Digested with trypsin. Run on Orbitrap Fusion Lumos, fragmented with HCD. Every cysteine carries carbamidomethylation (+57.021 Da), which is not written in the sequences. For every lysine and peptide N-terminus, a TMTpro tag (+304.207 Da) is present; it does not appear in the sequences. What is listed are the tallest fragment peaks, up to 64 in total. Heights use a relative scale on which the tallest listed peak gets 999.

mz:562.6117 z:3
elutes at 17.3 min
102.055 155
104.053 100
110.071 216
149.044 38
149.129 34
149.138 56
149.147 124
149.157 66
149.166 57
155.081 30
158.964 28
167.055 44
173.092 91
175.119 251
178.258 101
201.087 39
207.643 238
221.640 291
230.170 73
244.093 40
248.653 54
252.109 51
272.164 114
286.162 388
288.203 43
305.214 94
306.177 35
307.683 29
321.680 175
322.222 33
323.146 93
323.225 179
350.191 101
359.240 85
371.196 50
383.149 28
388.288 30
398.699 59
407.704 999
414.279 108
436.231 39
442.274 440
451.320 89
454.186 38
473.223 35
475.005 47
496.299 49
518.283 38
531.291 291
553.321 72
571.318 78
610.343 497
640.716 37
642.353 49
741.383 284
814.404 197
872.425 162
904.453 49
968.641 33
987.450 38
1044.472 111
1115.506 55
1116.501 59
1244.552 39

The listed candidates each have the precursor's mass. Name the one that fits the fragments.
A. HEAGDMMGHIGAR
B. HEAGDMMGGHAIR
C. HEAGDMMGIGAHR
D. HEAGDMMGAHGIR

B. Matched b and y ions stand at 20 for A, 24 for B, 20 for C and 21 for D.

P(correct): 99%
Explained peaks: 175.119 = y1, 288.203 = y2, 359.240 = y3, 496.299 = y4, 248.653 = y4^2, 553.321 = y5, 610.343 = y6, 741.383 = y7, 371.196 = y7^2, 872.425 = y8, 987.450 = y9, 1044.472 = y10, 1115.506 = y11, 1244.552 = y12, 442.274 = b1, 221.640 = b1^2, 571.318 = b2, 286.162 = b2^2, 642.353 = b3, 321.680 = b3^2, 350.191 = b4^2, 814.404 = b5, 407.704 = b5^2, 473.223 = b6^2, 398.699 = b5-H2O^2, 414.279 = a1, 173.092 = internal EA-CO, 201.087 = internal EA, 244.093 = internal AGD, 252.109 = internal GGH, 323.146 = internal GGHA, 383.149 = internal MGGH, 102.055 = imm(E), 104.053 = imm(M), 110.071 = imm(H), 305.214 = tag ion, 1116.501 = y11+i